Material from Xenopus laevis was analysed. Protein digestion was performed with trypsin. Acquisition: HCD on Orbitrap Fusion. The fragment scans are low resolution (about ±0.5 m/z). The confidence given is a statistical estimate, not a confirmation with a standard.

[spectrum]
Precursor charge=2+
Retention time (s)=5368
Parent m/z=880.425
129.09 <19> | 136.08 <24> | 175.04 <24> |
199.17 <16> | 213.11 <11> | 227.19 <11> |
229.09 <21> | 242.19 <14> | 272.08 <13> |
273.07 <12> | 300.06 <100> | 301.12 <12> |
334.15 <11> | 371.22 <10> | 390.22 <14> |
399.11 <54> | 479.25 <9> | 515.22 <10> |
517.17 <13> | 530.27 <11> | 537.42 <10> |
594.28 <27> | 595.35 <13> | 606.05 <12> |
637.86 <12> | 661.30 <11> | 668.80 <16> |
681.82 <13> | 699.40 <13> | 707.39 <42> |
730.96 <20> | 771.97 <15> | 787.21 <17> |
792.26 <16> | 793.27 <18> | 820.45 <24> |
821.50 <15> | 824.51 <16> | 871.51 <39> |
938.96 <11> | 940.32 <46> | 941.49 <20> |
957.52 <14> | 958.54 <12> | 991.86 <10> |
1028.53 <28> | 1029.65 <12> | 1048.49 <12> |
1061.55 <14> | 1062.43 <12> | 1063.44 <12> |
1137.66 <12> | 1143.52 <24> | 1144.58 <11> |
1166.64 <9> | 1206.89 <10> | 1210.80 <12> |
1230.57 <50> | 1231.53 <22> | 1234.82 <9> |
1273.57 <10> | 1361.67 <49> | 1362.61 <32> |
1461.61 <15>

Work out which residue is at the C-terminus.
Arginine (R).

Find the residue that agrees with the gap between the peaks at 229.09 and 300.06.
The separation is 70.97, consistent with alanine (A) at residue mass 71.04.

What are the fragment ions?
175.04 is y1, 390.22 is y3, 594.28 is y5, 707.39 is y6, 820.45 is y7, 957.52 is y8, 479.25 is y8(2+), 1028.53 is y9, 1143.52 is y10, 1230.57 is y11, 1361.67 is y12, 730.96 is y13(2+), 229.09 is b2, 300.06 is b3, 399.11 is b4, 530.27 is b5, 940.32 is b9, 1166.64 is b11, 272.08 is a3, 371.22 is a4, 871.51 is precursor-18(2+), 595.35 is y5 isotope, 821.50 is y7 isotope, 941.49 is b9 isotope, 1029.65 is y9 isotope, 1144.58 is y10 isotope, 1231.53 is y11 isotope, 1362.61 is y12 isotope

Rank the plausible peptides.
(+42.01)-ADAVMSDAHLLGFNTR
P(correct): 99%

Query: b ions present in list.
b2, b3, b4, b5, b9 and b11.

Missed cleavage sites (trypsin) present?
No, none.

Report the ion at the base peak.
The signal at m/z 300.06 is annotated b3: the first 3 residues (ADA), charge 1+.